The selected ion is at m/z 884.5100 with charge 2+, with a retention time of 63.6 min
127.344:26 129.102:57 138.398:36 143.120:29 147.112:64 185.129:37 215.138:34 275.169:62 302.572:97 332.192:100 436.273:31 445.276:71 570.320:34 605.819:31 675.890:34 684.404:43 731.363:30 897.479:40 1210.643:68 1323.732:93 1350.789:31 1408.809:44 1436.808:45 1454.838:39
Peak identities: y1-H2O 129.102, y1 147.112, b2 185.129, y3 275.169, y4 332.192, y5 445.276, b10(2+) 570.320, b11(2+) 605.819, y13-NH3(2+) 675.890, y13(2+) 684.404, b11 1210.643, b12 1323.732, y13-NH3 1350.789, b13 1436.808, y14 1454.838
Peptide call: ALESPQRPFLAILGGAK (confidence 0.99)
Mods: none
Formula: C81H134N22O22
Bond coverage: 9 of 16
From protein: Phosphoglycerate kinase (ASPBRDRAFT_121608, A0A1L9UQT3)
Location: 200-216
Protein's organism: Aspergillus brasiliensis
Neutral mass: 1767.005 Da

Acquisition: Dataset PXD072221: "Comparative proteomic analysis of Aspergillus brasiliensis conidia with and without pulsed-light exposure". Sample source (organism): Aspergillus brasiliensis CBS 101740. Sample conditions: strain: CBS 101740; material: conidia; treatment: pulsed light; dose: 1.24 J/cm2. Proteins were digested with trypsin. Mass spectrometer: Q Exactive HF.